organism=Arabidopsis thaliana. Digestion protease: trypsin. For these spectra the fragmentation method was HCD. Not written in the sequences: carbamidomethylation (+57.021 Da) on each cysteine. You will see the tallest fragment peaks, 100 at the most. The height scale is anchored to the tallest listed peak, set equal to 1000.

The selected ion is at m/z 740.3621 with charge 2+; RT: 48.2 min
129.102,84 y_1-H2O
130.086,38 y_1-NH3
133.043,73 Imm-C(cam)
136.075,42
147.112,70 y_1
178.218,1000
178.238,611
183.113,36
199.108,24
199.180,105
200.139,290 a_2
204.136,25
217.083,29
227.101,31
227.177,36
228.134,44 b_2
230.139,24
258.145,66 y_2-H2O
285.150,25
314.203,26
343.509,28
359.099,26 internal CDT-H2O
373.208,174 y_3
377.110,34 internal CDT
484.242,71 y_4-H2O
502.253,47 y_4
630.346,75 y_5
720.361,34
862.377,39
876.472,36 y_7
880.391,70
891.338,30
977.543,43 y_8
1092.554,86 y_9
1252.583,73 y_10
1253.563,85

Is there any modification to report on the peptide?
None.

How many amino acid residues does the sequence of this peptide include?
Number of residues: 12.

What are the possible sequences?
NLCDTFVKEPEK
Probability correct: 99%

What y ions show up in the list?
y1, y3, y4, y5, y7, y8, y9 and y10.

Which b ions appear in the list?
b2.